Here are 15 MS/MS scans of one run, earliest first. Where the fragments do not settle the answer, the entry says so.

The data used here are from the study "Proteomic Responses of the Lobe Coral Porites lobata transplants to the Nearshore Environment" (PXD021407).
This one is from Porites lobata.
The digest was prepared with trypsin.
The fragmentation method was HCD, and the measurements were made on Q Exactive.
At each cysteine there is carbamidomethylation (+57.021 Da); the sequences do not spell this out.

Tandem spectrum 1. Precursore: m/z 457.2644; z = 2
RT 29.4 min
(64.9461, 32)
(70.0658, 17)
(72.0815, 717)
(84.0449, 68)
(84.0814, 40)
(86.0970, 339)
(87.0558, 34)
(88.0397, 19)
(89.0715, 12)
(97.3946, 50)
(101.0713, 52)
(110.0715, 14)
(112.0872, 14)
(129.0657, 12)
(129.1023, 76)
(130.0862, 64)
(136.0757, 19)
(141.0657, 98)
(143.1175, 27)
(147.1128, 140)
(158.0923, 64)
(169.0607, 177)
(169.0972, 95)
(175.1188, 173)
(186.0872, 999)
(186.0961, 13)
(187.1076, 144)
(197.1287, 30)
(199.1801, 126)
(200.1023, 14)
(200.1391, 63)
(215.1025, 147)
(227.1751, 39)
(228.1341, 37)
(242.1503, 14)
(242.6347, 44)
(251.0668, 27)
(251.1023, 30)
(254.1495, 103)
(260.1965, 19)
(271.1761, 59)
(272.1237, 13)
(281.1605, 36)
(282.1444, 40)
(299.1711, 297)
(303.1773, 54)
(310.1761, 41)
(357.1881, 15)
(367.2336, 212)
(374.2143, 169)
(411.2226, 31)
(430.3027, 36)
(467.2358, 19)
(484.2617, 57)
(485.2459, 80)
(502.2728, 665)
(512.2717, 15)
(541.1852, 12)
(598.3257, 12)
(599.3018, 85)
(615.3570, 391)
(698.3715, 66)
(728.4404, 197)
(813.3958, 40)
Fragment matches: 175.12 y1 +R | 303.18 y2 +Q | 374.21 y3 +A | 502.27 y4 +Q | 615.36 y5 +I | 728.44 y6 +L | 186.09 b2 +AN | 299.17 b3 +L | 357.19 y3-NH3 | 484.26 y4-H2O | 485.25 y4-NH3 | 598.33 y5-NH3 | 169.06 b2-NH3 | 281.16 b3-H2O | 282.14 b3-NH3 | 158.09 a2 | 271.18 a3 | 199.18 LI-CO internal | 200.10 QA internal | 200.14 NL-CO internal | 227.18 LI internal | 228.13 NL internal | 242.15 IQ internal | 84.04 Q-NH3 immonium | 86.10 L/I immonium | 87.06 N immonium | 101.07 Q immonium | 112.09 R-NH3 immonium
Assignment: ANLIQAQR
Posterior probability: 0.99
Also possible: n/a
PTMs: none
Mass error: +0.1 ppm
Cleavage: one end was not made by the enzyme

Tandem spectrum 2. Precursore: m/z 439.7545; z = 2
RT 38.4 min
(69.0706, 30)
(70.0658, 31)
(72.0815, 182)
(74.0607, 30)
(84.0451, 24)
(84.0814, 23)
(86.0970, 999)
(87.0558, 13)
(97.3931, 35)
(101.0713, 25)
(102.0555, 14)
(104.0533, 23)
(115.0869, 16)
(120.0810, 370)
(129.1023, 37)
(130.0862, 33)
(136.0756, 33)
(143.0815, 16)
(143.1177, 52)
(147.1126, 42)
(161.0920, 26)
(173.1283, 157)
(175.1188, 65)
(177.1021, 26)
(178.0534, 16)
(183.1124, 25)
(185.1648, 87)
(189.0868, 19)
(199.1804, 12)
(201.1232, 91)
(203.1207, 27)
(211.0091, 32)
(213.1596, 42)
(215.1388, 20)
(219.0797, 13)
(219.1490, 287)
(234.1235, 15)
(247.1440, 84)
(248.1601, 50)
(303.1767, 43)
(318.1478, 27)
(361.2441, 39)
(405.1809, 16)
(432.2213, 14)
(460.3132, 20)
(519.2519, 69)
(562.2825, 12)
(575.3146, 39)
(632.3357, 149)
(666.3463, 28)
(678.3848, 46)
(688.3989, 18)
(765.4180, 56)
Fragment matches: 147.11 y1 +K | 248.16 y2 +T | 361.24 y3 +L | 460.31 y4 +V | 678.38 y6 +SM | 765.42 y7 +S | 201.12 b2 +IS | 129.10 y1-H2O | 130.09 y1-NH3 | 183.11 b2-H2O | 173.13 a2 | 185.16 VL-CO internal | 213.16 VL internal | 215.14 LT internal | 219.08 SM internal | 318.15 SMV internal | 405.18 SSMV internal | 72.08 V immonium | 74.06 T immonium | 84.08 K-NH3 immonium | 86.10 L/I immonium | 104.05 M immonium
Assignment: ISSMVLTK
Posterior probability: 0.90
Also possible: n/a
PTMs: none
Mass error: +0.2 ppm
Cleavage: one end was not made by the enzyme

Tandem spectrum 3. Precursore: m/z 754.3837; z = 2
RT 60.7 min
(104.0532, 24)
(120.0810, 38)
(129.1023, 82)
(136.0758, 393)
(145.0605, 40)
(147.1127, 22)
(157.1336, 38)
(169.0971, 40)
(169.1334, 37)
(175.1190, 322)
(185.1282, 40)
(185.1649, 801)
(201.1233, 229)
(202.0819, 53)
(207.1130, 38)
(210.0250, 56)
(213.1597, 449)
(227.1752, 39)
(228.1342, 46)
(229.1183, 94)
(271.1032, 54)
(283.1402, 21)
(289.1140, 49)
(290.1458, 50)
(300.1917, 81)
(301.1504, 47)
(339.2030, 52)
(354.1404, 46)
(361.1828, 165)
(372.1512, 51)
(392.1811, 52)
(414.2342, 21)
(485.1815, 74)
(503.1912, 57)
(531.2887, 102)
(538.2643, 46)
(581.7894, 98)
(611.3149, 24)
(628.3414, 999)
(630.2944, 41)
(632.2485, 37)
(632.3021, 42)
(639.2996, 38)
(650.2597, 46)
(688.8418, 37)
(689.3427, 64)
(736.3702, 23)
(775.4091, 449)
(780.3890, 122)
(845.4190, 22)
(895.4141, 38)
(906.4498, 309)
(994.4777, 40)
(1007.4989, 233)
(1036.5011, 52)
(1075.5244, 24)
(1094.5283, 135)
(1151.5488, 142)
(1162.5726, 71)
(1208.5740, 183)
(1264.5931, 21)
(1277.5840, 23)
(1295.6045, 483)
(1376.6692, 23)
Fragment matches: 175.12 y1 +R | 290.15 y2 +D | 361.18 y3 +A | 531.29 y5 +GI | 628.34 y6 +P | 775.41 y7 +F | 906.45 y8 +M | 1007.50 y9 +T | 1094.53 y10 +S | 1151.55 y11 +G | 1208.57 y12 +G | 1295.60 y13 +S | 213.16 b2 +VL | 300.19 b3 +S | 414.23 b5 +GG | 611.31 y6-NH3 | 1277.58 y13-H2O | 639.30 y13-H2O^2 | 339.20 b4-H2O | 185.16 a2 | 145.06 SG internal | 157.13 IA-CO internal | 185.13 IA internal | 201.12 LS internal | 202.08 SGG internal | 289.11 SGGS internal | 104.05 M immonium | 120.08 F immonium
Assignment: VLSGGSTMFPGIADR
Posterior probability: 0.99
Also possible: n/a
PTMs: none
Mass error: +1.8 ppm
Cleavage: one end was not made by the enzyme

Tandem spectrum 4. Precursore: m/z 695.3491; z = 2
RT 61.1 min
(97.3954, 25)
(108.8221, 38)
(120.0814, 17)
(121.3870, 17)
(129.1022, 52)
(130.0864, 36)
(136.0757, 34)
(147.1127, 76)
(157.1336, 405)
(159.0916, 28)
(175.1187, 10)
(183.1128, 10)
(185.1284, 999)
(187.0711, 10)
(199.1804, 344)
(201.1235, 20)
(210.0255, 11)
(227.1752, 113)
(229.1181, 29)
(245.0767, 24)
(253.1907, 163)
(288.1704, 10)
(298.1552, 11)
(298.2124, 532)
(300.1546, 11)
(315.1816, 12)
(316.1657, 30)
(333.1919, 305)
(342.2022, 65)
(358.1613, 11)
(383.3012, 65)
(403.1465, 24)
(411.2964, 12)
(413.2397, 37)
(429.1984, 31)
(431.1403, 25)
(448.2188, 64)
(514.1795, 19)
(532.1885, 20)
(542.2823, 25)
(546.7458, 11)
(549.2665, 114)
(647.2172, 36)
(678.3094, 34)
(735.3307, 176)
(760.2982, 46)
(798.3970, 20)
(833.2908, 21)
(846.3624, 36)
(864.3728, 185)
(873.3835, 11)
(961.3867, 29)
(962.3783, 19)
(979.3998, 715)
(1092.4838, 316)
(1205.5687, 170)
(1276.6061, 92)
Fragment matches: 147.11 y1 +K | 333.19 y2 +W | 448.22 y3 +D | 549.27 y4 +T | 678.31 y5 +E | 735.33 y6 +G | 864.37 y7 +E | 979.40 y8 +D | 1092.48 y9 +I | 546.75 y9^2 | 1205.57 y10 +L | 1276.61 y11 +A | 185.13 b2 +IA | 298.21 b3 +L | 411.30 b4 +I | 129.10 y1-H2O | 130.09 y1-NH3 | 315.18 y2-H2O | 316.17 y2-NH3 | 846.36 y7-H2O | 961.39 y8-H2O | 962.38 y8-NH3 | 157.13 a2 | 383.30 a4 | 187.07 EG internal | 199.18 LI-CO internal | 201.12 ID-CO internal | 227.18 LI internal | 229.12 ID internal | 245.08 DE internal | 342.20 LID internal | 358.16 IDE internal | 403.15 GETD internal | 413.24 ALID internal | 431.14 DEGE internal | 159.09 W immonium
Assignment: IALIDEGETDWK
Posterior probability: 0.99
Also possible: n/a
PTMs: none
Mass error: +0.9 ppm
Cleavage: one end was not made by the enzyme

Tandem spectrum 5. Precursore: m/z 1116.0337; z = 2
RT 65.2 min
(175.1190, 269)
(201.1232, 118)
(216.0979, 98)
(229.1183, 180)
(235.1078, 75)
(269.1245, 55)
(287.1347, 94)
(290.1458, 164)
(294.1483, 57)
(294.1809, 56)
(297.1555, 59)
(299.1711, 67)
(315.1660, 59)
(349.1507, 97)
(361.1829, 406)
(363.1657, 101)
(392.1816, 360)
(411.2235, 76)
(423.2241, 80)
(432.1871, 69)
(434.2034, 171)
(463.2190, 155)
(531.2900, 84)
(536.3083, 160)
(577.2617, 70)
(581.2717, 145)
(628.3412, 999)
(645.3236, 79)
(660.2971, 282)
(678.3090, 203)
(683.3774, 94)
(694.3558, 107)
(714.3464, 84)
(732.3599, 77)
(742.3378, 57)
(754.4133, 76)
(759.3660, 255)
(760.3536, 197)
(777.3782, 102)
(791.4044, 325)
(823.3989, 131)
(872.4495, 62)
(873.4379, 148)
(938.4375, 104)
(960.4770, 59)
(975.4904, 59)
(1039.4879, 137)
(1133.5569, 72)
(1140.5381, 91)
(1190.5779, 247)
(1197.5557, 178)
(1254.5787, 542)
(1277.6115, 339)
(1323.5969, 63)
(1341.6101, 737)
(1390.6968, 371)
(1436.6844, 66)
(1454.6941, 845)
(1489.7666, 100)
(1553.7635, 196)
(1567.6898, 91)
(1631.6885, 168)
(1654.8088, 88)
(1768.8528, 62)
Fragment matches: no assignments
Assignment: unassigned

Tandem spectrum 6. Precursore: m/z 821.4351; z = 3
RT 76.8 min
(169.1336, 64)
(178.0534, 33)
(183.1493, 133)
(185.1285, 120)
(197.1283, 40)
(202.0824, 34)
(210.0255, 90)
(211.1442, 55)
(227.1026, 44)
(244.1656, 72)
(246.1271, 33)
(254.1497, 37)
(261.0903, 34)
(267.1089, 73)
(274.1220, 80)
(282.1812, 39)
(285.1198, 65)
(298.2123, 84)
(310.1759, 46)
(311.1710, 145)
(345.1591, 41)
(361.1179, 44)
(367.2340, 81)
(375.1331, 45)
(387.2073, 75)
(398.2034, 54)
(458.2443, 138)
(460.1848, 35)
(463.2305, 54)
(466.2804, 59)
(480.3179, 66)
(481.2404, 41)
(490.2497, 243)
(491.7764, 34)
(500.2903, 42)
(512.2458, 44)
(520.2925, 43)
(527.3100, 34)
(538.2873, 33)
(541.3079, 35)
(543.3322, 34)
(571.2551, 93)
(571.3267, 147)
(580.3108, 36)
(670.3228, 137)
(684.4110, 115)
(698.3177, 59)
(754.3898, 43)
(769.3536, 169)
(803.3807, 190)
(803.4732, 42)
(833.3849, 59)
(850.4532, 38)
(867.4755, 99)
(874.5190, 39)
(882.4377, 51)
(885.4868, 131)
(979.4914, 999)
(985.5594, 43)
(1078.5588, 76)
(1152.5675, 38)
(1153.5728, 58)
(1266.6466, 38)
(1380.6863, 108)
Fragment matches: 310.18 y2 +YK | 538.29 y4 +EV | 698.32 y5 +C | 769.35 y6 +A | 882.44 y7 +I | 979.49 y8 +P | 490.25 y8^2 | 1078.56 y9 +V | 1266.65 y11 +ST | 1380.69 y12 +N | 185.13 b2 +AI | 298.21 b3 +I | 458.24 b4 +C | 571.33 b5 +I | 684.41 b6 +I | 885.49 b8 +SN | 481.24 y8-H2O^2 | 867.48 b8-H2O | 543.33 a5 | 169.13 PV-CO internal | 183.15 PI-CO internal | 197.13 PV internal | 202.08 SN internal | 211.14 PI internal | 246.13 IC-CO internal | 274.12 IC internal | 282.18 PIA internal | 311.17 NPV internal | 345.16 IAC internal | 361.12 ACE internal | 387.21 IIC internal | 398.20 SNPV internal | 460.18 ACEV internal | 500.29 IICI internal | 571.26 PIACE internal | 670.32 PIACEV internal
Assignment: AIICIISNPVNSTVPIACEVYK picked at isotope +1
Posterior probability: 0.99
Also possible: n/a
PTMs: only the fixed ones

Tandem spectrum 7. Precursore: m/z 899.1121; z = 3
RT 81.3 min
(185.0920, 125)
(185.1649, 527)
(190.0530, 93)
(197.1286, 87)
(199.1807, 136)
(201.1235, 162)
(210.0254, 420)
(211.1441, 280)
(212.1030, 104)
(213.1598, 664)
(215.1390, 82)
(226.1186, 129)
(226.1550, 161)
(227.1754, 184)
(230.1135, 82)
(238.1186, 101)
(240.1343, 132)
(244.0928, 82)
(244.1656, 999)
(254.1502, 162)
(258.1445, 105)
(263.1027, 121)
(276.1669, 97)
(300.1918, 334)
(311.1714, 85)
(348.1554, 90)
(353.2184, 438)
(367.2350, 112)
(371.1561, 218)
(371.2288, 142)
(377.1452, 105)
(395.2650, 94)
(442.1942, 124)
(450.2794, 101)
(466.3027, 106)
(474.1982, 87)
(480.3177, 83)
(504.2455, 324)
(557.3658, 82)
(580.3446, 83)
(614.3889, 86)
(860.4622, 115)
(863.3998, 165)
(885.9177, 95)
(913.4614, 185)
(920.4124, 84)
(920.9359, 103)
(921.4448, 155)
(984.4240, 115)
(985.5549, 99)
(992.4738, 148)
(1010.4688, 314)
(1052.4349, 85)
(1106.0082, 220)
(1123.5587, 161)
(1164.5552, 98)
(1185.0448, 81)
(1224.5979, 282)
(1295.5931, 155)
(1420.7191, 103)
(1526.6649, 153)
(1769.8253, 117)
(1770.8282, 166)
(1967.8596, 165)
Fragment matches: 244.17 y2 +PK | 1164.56 y10 | 1295.59 y11 +M | 1769.83 y15 | 920.94 y16^2 +A | 1106.01 y20^2 | 1185.04 y22^2 +SA | 213.16 b2 +VI | 226.16 y2-H2O | 504.25 y4-H2O | 395.27 b4-H2O | 466.30 b5-H2O | 185.16 a2 | 371.16 PSAD internal | 442.19 PSADA internal | 921.44 y16^2 13C | 1770.83 y15 13C
Assignment: VIISAPSADAPMFVMGVNEDKYDPK picked at isotope +1
Posterior probability: 0.90
Also possible: n/a
PTMs: none

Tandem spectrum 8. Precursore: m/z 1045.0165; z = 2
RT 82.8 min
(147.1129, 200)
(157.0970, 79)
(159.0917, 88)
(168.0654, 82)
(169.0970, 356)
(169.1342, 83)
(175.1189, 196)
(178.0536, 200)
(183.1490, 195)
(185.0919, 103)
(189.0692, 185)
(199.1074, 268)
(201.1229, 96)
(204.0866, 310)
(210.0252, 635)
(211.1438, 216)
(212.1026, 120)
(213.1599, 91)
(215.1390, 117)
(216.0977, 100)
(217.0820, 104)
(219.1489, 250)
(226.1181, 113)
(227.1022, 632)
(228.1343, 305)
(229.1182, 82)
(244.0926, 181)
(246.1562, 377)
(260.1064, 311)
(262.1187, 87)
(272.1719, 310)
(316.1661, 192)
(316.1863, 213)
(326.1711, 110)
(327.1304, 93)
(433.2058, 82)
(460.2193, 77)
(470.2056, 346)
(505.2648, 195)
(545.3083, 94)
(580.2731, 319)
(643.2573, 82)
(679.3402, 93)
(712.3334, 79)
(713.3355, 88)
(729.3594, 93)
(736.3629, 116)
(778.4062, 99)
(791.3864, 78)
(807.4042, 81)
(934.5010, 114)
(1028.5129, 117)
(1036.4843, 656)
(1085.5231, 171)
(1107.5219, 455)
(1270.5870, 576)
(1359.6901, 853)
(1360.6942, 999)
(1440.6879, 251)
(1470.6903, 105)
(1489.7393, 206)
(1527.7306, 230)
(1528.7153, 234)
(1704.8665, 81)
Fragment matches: 147.11 y1 +K | 433.21 y4 +GND | 580.27 y5 +F | 679.34 y6 +V | 778.41 y7 +V | 934.50 y9 +GV | 189.07 b2 +GM | 260.11 b3 +A | 729.36 b7 | 736.36 y14-H2O^2 | 470.21 b5-NH3 | 712.33 b7-NH3
Assignment: GMALNLEPDN[+0.9840]VGVVVFGNDK
Posterior probability: 0.90
Also possible: n/a
PTMs: deamidation on N10
Mass error: -0.6 ppm

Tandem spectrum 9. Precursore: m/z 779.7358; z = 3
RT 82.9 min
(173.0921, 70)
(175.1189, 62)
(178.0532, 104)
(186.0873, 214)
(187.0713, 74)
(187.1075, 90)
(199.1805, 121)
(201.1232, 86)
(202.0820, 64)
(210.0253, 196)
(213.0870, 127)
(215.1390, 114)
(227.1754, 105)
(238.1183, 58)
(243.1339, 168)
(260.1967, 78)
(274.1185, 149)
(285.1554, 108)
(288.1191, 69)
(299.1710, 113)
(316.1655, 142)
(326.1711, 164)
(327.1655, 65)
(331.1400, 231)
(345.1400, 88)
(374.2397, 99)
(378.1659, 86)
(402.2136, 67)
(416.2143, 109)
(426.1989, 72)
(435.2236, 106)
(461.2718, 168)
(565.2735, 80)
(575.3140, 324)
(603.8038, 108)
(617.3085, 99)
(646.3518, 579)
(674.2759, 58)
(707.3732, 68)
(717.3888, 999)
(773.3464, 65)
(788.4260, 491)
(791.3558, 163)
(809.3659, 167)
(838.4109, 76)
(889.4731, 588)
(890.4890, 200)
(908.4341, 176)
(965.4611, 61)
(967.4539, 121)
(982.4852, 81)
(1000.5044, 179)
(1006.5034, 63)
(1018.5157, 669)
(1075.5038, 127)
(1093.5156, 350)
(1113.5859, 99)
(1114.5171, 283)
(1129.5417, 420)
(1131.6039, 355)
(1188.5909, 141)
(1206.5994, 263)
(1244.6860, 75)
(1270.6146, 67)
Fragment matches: no assignments
Assignment: unknown

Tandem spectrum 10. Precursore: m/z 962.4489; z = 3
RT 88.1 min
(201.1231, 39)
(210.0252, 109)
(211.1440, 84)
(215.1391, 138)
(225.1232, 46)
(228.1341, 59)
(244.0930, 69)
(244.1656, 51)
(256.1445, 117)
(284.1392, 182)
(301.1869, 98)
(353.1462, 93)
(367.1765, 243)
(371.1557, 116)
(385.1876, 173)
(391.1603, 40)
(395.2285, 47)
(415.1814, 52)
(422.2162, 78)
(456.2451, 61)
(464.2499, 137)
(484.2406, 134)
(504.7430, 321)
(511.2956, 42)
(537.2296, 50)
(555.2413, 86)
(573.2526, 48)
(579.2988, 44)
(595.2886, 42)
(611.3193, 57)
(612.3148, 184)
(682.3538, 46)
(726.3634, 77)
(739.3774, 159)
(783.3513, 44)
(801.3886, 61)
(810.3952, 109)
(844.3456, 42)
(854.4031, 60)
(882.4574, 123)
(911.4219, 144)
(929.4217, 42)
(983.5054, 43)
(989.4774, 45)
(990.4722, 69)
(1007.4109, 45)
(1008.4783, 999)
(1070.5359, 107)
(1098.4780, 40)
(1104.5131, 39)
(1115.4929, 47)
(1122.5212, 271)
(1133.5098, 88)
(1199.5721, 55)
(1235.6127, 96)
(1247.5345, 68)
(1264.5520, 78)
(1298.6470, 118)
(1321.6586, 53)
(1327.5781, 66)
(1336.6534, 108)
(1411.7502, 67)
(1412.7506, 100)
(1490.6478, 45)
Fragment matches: 244.17 y2 +PK | 301.19 y3 +G | 464.25 y4 +Y | 611.32 y5 +F | 682.35 y6 +A | 739.38 y7 +G | 854.40 y8 +D | 911.42 y9 +G | 1008.48 y10 +P | 504.74 y10^2 | 1122.52 y11 +N | 1235.61 y12 +L | 1336.65 y13 +T | 810.40 y15^2 +PW | 1199.57 y22^2 | 573.25 b5 | 929.42 b8 +LNE | 1133.51 b10 +FG | 1264.55 b11 +M | 990.47 y10-H2O | 1104.51 y11-H2O | 801.39 y15-H2O^2 | 225.12 b2-H2O | 555.24 b5-H2O | 783.35 b7-NH3 | 1115.49 b10-H2O | 1247.53 b11-NH3 | 215.14 a2 | 201.12 SL internal | 228.13 LN internal | 244.09 EN internal | 256.14 PW-CO internal | 284.14 PW internal | 367.18 PWT-H2O internal | 385.19 PWT internal | 391.16 NEF internal | 415.18 MPW internal | 612.31 PWTLN internal
Assignment: ELENSLNEFGMPWTLNPGDGAFYGPK picked at isotope +2
Posterior probability: 0.99
Also possible: n/a
PTMs: none

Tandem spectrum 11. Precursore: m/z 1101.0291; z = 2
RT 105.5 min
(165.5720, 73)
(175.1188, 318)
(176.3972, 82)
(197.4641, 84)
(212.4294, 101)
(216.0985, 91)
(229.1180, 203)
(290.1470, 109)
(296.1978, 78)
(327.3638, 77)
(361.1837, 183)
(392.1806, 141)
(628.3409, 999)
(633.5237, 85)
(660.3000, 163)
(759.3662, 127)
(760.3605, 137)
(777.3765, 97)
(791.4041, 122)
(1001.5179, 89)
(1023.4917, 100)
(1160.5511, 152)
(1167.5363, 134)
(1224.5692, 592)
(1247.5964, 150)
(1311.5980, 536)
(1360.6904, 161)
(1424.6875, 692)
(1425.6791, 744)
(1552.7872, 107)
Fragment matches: 175.12 y1 +R | 290.15 y2 +D | 361.18 y3 +A | 628.34 y6 +PGI | 791.40 y7 +Y | 1023.49 y9 +TM | 1167.54 y11 +GS | 1224.57 y12 +G | 1311.60 y13 +S | 1424.69 y14 +L | 229.12 b2 +DL | 392.18 b3 +Y | 777.38 b7 | 660.30 b6-H2O | 759.37 b7-H2O | 1160.55 b12-H2O | 216.10 NT internal | 1425.68 y14 13C
Assignment: DLYANTVLSGGSTMYPGIADR
Posterior probability: 0.90
Also possible: n/a
PTMs: none
Mass error: -1.5 ppm

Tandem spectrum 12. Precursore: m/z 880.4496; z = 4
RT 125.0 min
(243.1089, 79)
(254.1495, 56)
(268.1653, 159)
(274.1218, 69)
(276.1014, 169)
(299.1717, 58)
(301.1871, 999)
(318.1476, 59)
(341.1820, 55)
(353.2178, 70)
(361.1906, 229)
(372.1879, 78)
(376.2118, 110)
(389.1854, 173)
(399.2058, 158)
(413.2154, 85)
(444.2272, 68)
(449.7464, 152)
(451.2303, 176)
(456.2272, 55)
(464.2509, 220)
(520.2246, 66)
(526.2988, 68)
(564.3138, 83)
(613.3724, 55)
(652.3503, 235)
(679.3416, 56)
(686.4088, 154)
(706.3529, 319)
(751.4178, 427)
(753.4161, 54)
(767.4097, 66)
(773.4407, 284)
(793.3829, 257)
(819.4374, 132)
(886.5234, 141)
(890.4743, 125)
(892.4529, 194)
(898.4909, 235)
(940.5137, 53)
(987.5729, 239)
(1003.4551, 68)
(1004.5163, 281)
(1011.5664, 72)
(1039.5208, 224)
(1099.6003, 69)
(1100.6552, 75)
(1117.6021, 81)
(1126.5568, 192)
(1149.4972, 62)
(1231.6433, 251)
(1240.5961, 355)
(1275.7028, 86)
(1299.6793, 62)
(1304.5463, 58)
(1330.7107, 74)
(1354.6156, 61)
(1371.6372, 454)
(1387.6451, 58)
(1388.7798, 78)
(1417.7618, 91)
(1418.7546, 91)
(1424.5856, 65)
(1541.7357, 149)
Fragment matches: 301.19 y3 +PGK | 464.25 y4 +Y | 706.35 y6 +NQ | 819.44 y7 +I | 890.47 y8 +A | 1004.52 y9 +N | 1117.60 y10 +L | 1231.64 y11 +N | 1330.71 y12 +V | 767.41 b8 | 243.11 GGQ internal | 254.15 PGV internal | 268.17 PVA internal | 299.17 LNA internal | 318.15 YPG internal | 353.22 PGVV internal | 372.19 ASVN internal | 389.19 QYP internal | 399.21 PVAM internal | 413.22 NLNA internal | 613.37 PGVVFL internal
Assignment: TIPVAMPGVVFLSGGQSEEEASVNLNAINQYPGK picked at isotope +2
Posterior probability: 0.90
Also possible: n/a
PTMs: none

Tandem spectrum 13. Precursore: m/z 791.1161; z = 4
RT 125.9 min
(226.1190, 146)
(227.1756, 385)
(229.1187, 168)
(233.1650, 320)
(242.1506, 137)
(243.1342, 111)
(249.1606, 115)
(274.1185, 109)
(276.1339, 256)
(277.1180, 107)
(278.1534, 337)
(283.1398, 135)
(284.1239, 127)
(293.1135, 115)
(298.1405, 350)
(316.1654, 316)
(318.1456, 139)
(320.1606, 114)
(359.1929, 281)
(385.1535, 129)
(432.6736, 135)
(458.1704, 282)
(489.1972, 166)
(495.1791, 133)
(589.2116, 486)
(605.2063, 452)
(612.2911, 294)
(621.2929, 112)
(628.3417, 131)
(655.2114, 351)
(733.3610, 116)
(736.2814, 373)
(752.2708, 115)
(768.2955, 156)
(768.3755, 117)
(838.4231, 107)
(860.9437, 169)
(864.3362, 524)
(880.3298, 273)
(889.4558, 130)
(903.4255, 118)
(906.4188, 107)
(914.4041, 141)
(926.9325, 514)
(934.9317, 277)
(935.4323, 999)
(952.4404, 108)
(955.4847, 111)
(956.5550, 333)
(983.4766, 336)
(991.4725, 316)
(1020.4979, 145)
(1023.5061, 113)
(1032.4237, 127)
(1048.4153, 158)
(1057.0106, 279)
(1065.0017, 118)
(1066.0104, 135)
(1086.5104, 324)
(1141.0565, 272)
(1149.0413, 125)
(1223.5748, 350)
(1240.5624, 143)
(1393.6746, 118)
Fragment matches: 278.15 y2 +MK | 1086.51 y9 | 1223.57 y10 +H | 612.29 y10^2 | 1393.67 y12 +GI | 768.38 y14^2 +AA | 906.42 y16^2 +M[+15.9949]E | 934.93 y17^2 +G | 991.47 y18^2 +L | 1065.00 y19^2 +F | 1149.04 y21^2 +PA | 458.17 b4 | 589.21 b5 +M | 736.28 b6 +F | 864.34 b7 +Q | 1032.42 b9 +PA | 838.42 y7-H2O | 242.15 AGI internal | 298.14 PEA internal | 316.17 PAF internal | 318.15 LGM[+15.9949] internal | 935.43 y17^2 13C
Assignment: CPEAMFQPAFLGM[+15.9949]EAAGIHETTYNSIMK picked at isotope +1
Posterior probability: 0.45
Also possible: CPEAM[+15.9949]FQPAFLGMEAAGIHETTYNSIMK picked at isotope +1 - 0.20; CPEAMFQP[+15.9949]AFLGMEAAGIHETTYNSIMK picked at isotope +1 - 0.20
Too few site-determining ions to place the modification firmly.

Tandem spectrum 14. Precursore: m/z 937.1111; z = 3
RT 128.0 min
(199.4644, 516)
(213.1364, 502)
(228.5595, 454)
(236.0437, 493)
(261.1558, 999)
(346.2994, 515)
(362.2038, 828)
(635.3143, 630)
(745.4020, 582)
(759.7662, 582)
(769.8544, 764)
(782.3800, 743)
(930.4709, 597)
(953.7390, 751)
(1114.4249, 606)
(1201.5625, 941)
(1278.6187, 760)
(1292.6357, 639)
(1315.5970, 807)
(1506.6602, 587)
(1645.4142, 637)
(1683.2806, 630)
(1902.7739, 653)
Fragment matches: 261.16 y2 +NK | 362.20 y3 +T | 635.31 y5 +LC | 782.38 y6 +F | 1201.56 y10 | 1315.60 y11 +N | 1278.62 b14 | 745.40 b8-H2O
Assignment: HTGPGILSMANAGANTNGSQFFLCTNK picked at isotope +1
Posterior probability: 0.85
Also possible: n/a
PTMs: only the fixed ones

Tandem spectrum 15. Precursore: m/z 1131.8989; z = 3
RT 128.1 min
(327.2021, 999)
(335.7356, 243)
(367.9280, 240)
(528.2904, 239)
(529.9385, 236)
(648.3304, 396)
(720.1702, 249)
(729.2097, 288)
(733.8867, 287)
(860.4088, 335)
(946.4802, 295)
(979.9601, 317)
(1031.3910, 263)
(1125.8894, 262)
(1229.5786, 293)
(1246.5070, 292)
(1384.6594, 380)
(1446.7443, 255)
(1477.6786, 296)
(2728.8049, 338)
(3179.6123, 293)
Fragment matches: 648.33 y6 | 860.41 y8 +PD | 733.89 y14^2 | 946.48 y18^2 | 327.20 b3 +NVI
Assignment: NVIIWGNHSSTQYPDVNHGTVVLPDGESSIR picked at isotope +2
Posterior probability: 0.60
Also possible: n/a